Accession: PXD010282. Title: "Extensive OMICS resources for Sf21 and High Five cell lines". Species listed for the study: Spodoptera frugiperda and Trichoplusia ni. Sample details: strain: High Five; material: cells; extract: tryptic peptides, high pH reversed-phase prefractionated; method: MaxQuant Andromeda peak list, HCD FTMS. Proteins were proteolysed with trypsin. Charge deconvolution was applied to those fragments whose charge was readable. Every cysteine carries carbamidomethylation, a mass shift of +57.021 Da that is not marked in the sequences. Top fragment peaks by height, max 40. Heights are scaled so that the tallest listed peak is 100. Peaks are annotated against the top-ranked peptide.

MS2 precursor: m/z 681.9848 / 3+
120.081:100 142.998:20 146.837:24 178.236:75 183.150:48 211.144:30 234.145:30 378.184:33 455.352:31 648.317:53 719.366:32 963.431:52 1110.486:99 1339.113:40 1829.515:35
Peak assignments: 234.15: y(2) | 648.32: y(6) | 719.37: y(7) | 963.43: y(9) | 1110.49: y(10) | 183.15: internal-PI-CO | 211.14: internal-PI | 120.08: immonium F
Shortlist:
#1 FSNMLMPIFDEAADEVSK, 0.90
Modified residues: none
Chemical formula: C90H138N20O30S2
Monoisotopic mass: 2042.9329 Da
Precursor error: -0.2 ppm
Bonds covered: 5 of 17
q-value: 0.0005
Measured neutral mass: 2042.933 Da